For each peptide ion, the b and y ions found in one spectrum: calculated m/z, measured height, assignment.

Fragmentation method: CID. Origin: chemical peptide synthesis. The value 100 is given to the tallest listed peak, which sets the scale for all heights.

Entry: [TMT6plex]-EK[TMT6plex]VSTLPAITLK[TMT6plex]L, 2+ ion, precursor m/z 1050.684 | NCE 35
359.2128	2	b1
489.3598	9	y2
549.3784	2	y8^2
558.8551	3	b6^2
599.9022	1	y9^2
602.4438	5	y3
607.3815	2	b7^2
642.9000	2	b8^2
643.4183	4	y10^2
692.9525	5	y11^2
699.4421	6	b9^2
703.4915	19	y4
716.4707	13	b2
749.9659	8	b10^2
806.5079	10	b11^2
815.5391	10	b3
816.5756	6	y5
871.5814	25	y12^2
887.6127	3	y6
902.5712	7	b4
984.6655	100	y7
1003.6188	12	b5
1097.7495	9	y8
1116.7029	28	b6
1198.7972	6	y9
1213.7556	2	b7
1284.7927	11	b8
1285.8292	19	y10
1384.8977	7	y11
1397.8768	13	b9
1498.9246	6	b10
1612.0085	4	b11
1742.1555	2	y12

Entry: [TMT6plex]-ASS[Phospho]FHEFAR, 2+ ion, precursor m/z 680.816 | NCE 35
246.1561	6	y2
301.2073	15	b1
330.1666	4	y5^2
388.2393	15	b2
393.2245	69	y3
403.7008	5	y6^2
420.1862	6	b5^2
484.7075	11	b6^2
487.2000	5	y7^2
522.2671	36	y4
530.7160	13	y8^2
555.2377	15	b3
558.2416	25	b7^2
593.7602	29	b8^2
659.3260	80	y5
702.3062	8	b4
806.3944	100	y6
839.3651	21	b5
968.4077	52	b6
973.3928	9	y7
1060.4248	8	y8
1115.4761	11	b7
1186.5132	27	b8

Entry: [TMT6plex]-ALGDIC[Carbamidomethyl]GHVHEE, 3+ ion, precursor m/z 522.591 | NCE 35
277.1030	3	y2
301.2073	2	b1
325.6483	4	y5^2
354.1590	6	y6^2
414.2914	16	b2
434.1743	19	y7^2
471.3128	4	b3
490.7164	45	y8^2
513.2303	42	y4
527.2711	14	b8^2
548.2299	2	y9^2
576.8053	27	b9^2
586.3398	100	b4
633.2826	3	y11^2
645.3347	85	b10^2
650.2892	9	y5
699.4238	32	b5
707.3107	35	y6
709.8560	15	b11^2
859.4545	5	b6
867.3414	16	y7
916.4760	5	b7
1152.6033	3	b9

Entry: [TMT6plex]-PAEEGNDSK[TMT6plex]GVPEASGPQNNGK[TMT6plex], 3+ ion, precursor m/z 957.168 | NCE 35
376.2757	12	y1
398.2601	2	b2
433.2972	6	y2
527.3027	6	b3
547.3401	4	y3
615.8174	4	y10^2
656.3453	6	b4
661.3831	6	y4
664.3438	12	y11^2
693.8669	12	b9^2
713.3668	4	b5
722.3776	14	b10^2
742.3887	4	y13^2
771.9119	66	b11^2
789.4417	8	y5
827.4097	6	b6
884.9595	32	b13^2
886.4944	20	y6
920.4781	100	b14^2
942.4366	50	b7
943.5159	14	y7
964.5337	12	y15^2
992.5048	6	b16^2
1022.0472	6	y16^2
1030.5479	12	y8
1101.5850	10	y9
1105.0605	6	b18^2
1107.5793	12	y18^2
1162.0819	4	b19^2
1172.1007	10	y19^2
1219.1034	8	b20^2
1230.6276	2	y10
1236.6219	8	y20^2
1272.1405	4	y21^2
1327.6804	62	y11
1386.7266	4	b9
1426.7488	4	y12
1443.7480	2	b10
1483.7703	4	y13
1542.8164	14	b11
1768.9117	4	b13

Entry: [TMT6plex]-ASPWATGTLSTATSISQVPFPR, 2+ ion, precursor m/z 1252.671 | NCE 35
388.2393	22	b2
485.2921	4	b3
516.2929	44	y4
601.8300	7	y11^2
615.3613	24	y5
652.3539	4	y12^2
671.3714	56	b4
695.8699	7	y13^2
742.4086	58	b5
743.4199	33	y6
752.4119	7	y14^2
802.9358	9	y15^2
830.4519	53	y7
831.4465	27	y16^2
843.4562	40	b6
881.9703	11	y17^2
900.4777	22	b7
917.4889	13	y18^2
943.5359	33	y8
1001.5254	53	b8
1010.5286	42	y19^2
1030.5680	56	y9
1059.0549	44	y20^2
1102.5709	13	y21^2
1114.6094	49	b9
1131.6157	60	y10
1201.6415	49	b10
1202.6528	93	y11
1302.6891	16	b11
1303.7004	56	y12
1373.7262	27	b12
1390.7325	100	y13
1474.7739	22	b13
1503.8165	51	y14
1561.8059	13	b14
1604.8643	27	y15
1661.8857	71	y16
1674.8900	16	b15
1761.9220	11	b16
1762.9333	62	y17
1833.9705	33	y18
1889.9806	13	b17
1989.0491	27	b18

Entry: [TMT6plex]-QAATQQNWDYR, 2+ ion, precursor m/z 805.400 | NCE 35
338.1823	82	y2
358.2288	16	b1
429.2659	14	b2
453.2092	2	y3
500.3030	11	b3
601.3507	9	b4
626.7889	3	y10^2
639.2885	4	y4
729.4092	8	b5
753.3315	4	y5
857.4678	11	b6
881.3900	4	y6
971.5108	9	b7
1009.4486	5	y7
1110.4963	9	y8
1157.5901	4	b8
1181.5334	16	y9
1252.5706	24	y10
1272.6171	100	b9
1435.6804	6	b10

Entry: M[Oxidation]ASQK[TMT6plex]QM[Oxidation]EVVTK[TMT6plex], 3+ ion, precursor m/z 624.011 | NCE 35
219.0798	3	b2
306.1118	1	b3
376.2757	31	y1
396.2178	5	b5^2
434.1704	3	b4
460.2471	8	b6^2
476.2728	9	y6^2
477.3234	84	y2
533.7648	17	b7^2
540.3021	8	y7^2
576.3918	100	y3
598.2861	48	b8^2
647.8203	80	b9^2
675.4603	29	y4
697.3545	68	b10^2
718.9310	19	y8^2
747.8783	20	b11^2
782.9603	13	y9^2
791.4283	5	b5
804.5028	17	y5
826.4763	16	y10^2
861.9949	3	y11^2
919.4869	5	b6
951.5382	5	y6
1079.5968	1	y7

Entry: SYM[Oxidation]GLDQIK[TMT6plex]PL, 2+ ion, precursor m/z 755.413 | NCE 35
229.1547	8	y2
414.2812	3	y5^2
455.1595	5	b4
528.3367	2	y7^2
556.8475	5	y8^2
568.2436	6	b5
586.4125	29	y3
630.3652	14	y9^2
641.3392	100	b9^2
683.2705	5	b6
689.8655	62	b10^2
699.4966	22	y4
711.8969	11	y10^2
811.3291	5	b7
827.5552	5	y5
924.4131	15	b8
942.5822	11	y6
1112.6876	5	y8
1281.6710	31	b9

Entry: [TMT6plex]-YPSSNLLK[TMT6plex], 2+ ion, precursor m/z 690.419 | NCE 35
376.2757	18	y1
393.2336	42	b1
489.3598	11	y2
490.2863	3	b2
494.3055	3	y7^2
577.3184	4	b3
602.4438	5	y3
664.3503	2	b4
716.4868	4	y4
778.3933	5	b5
803.5188	5	y5
890.5508	5	y6
891.4774	8	b6
987.6036	100	y7
1004.5614	10	b7